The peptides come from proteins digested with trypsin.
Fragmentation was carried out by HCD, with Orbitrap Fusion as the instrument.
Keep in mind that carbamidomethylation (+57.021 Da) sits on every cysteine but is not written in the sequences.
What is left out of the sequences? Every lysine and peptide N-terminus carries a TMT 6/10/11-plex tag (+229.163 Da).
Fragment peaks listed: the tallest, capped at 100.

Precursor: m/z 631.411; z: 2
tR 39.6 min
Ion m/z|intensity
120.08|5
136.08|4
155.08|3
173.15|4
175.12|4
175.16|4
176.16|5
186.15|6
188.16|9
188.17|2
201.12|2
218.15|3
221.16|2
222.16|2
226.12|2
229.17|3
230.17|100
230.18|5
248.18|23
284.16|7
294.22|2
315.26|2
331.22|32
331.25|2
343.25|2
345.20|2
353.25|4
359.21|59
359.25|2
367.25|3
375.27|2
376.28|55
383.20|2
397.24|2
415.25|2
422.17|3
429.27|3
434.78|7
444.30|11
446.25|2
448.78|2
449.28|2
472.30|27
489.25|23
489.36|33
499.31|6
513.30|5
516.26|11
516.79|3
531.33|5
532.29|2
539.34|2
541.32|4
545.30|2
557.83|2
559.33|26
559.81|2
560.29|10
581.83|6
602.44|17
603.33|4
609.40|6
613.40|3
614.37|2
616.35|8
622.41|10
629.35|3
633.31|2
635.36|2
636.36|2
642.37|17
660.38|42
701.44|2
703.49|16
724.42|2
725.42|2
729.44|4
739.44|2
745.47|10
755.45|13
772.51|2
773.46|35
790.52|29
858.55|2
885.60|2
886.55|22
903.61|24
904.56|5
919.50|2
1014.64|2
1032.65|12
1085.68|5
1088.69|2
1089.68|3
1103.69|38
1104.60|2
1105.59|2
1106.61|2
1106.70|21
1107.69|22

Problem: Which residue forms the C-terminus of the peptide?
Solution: Residue: lysine (K).

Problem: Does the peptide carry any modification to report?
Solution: No modification to report.

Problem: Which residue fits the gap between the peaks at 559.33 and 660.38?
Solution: The observed gap, 101.05, agrees with the residue mass of threonine (T), 101.05.

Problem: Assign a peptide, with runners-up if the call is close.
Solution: ELSTLLK
Certainty: fairly confident
Competing matches: EISTLLK (doubtful)
These differ only by I and L, which have the same mass.

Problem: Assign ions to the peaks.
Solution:
- y1+, 376.28
- y2+, 489.36
- y3+, 602.44
- y4+, 703.49
- y5+, 790.52
- y6+, 903.61
- b1+, 359.21
- b2+, 472.30
- b3+, 559.33
- b4+, 660.38
- b5+, 773.46
- b6+, 886.55
- y1-NH3+, 359.25
- y5-H2O+, 772.51
- y6-H2O+, 885.60
- b3-H2O+, 541.32
- b4-H2O+, 642.37
- b5-H2O+, 755.45
- a1+, 331.22
- a2+, 444.30
- a3+, 531.33
- a5+, 745.47
- a6+, 858.55
- parent-H2O++, 622.41
- int. LS, 201.12
- int. LSTL, 415.25
- tag ion, 230.17

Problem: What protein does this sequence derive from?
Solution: Arf-GAP with SH3 domain, ANK repeat and PH domain-containing protein 1 (Asap1, Q1AAU6), residues 127 to 133 (other genes whose proteins hold it: 1).

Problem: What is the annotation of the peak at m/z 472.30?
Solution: m/z 472.30 is labelled b2+, which refers to the first 2 residues (EL), charge 1+.